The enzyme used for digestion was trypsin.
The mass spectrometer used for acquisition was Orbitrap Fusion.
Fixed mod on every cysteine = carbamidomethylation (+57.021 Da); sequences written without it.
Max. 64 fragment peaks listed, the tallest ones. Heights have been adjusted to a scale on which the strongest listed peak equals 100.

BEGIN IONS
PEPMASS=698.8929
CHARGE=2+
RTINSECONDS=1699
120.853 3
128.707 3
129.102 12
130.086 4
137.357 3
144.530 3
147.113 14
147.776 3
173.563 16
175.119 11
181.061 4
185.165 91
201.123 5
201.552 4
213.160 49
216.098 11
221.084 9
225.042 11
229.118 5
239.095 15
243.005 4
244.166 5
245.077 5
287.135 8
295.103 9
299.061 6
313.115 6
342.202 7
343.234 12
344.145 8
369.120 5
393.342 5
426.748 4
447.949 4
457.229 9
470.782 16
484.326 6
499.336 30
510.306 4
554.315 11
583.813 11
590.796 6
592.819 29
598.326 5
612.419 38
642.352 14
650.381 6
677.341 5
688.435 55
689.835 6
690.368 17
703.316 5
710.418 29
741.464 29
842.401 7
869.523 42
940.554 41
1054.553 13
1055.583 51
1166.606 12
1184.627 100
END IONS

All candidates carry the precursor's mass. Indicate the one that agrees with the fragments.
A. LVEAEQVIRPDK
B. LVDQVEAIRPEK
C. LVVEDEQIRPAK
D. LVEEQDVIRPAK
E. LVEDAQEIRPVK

The answer is LVEDAQEIRPVK, option E. The b and y ions that match come to 7 for A, 5 for B, 5 for C, 7 for D and 16 for E.

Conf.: high, 99%
Assignments:
mz,ion
129.102,y1-18
130.086,y1-17
147.113,y1
185.165,a2
201.123,int VE-28
213.160,b2
229.118,int VE
245.077,int ED
342.202,b3
343.234,y3
344.145,int VED
426.748,y7-17^2
457.229,b4
470.782,y8^2
499.336,y4
583.813,y10-18^2
592.819,y10^2
612.419,y5
642.352,y11^2
741.464,y6
869.523,y7
940.554,y8
1054.553,b9
1055.583,y9
1166.606,y10-18
1184.627,y10